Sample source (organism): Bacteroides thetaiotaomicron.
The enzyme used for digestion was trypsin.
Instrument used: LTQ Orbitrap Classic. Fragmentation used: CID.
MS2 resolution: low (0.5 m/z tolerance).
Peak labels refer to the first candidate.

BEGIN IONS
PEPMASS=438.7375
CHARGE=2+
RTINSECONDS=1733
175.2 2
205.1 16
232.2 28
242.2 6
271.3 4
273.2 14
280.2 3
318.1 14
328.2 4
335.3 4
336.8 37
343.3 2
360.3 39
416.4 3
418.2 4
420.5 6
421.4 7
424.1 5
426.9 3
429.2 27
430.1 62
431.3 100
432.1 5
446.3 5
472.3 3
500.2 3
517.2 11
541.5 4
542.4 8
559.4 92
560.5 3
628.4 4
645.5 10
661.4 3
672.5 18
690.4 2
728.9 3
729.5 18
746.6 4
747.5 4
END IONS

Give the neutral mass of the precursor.
875.460 Da, obtained as 2 × (m/z − 1.00728).

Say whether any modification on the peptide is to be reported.
No, nothing to report.

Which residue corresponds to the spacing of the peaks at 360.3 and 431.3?
Gap: 71.0 | Match: alanine (A) | Residue mass: 71.0

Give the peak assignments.
y1 = 175.2, y2 = 232.2, y3 = 360.3, y4 = 431.3, y5 = 559.4, y5++ = 280.2, y6 = 672.5, y6++ = 336.8, y7 = 729.5, b2 = 205.1, b3 = 318.1, b4 = 446.3, b5 = 517.2, b6 = 645.5, y3-NH3 = 343.3, y5-NH3 = 542.4, b4-NH3 = 429.2, b5-NH3 = 500.2, b6-NH3 = 628.4, p-H2O++ = 430.1, y5 13C = 560.5

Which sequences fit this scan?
{"FGLQAQGR": "firm, 99%"}

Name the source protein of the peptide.
Uncharacterized protein (ERS852557_03837, A0A174VRU1), residues 41 to 48 (not unique: other genes encoding it, 2).